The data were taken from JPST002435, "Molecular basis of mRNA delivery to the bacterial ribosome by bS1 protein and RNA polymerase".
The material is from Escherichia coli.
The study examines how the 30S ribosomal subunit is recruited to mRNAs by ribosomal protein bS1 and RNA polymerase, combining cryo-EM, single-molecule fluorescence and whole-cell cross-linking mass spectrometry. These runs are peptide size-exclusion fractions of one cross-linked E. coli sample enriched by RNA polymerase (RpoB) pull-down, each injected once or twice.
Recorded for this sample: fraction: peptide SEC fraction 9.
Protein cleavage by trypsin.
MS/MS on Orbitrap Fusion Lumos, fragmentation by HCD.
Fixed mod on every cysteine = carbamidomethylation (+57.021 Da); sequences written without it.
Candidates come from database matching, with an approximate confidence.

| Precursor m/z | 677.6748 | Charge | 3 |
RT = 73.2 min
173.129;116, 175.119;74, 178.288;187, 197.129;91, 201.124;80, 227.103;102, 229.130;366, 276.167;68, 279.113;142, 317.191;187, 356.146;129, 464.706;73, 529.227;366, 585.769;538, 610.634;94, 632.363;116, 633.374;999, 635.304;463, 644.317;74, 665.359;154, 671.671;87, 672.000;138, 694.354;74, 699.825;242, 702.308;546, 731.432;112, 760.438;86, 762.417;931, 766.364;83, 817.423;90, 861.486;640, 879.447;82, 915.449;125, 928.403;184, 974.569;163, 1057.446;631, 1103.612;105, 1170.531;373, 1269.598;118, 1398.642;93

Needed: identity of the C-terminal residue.
Arginine (R).

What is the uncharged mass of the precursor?
2030.003 Da [(m/z − 1.00728) × 3].

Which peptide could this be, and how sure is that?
{"ERESAEPEELVEPFLTR": "99%"}

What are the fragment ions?
y(1) at 175.119, y(2) at 276.167, y(5) at 633.374, y(5)++ at 317.191, y(6) at 762.417, y(7) at 861.486, y(8) at 974.569, y(9) at 1103.612, y(11)++ at 665.359, b(6) at 702.308, b(8) at 928.403, b(8)++ at 464.706, b(9) at 1057.446, b(9)++ at 529.227, b(10) at 1170.531, b(10)++ at 585.769, b(11) at 1269.598, b(11)++ at 635.304, b(12) at 1398.642, b(12)++ at 699.825, parent-H2O+++ at 671.671, parent-NH3+++ at 672.000, internal EP at 227.103, internal EPE at 356.146

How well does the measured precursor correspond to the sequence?
+3.4 ppm, based on a calculated m/z of 677.6725.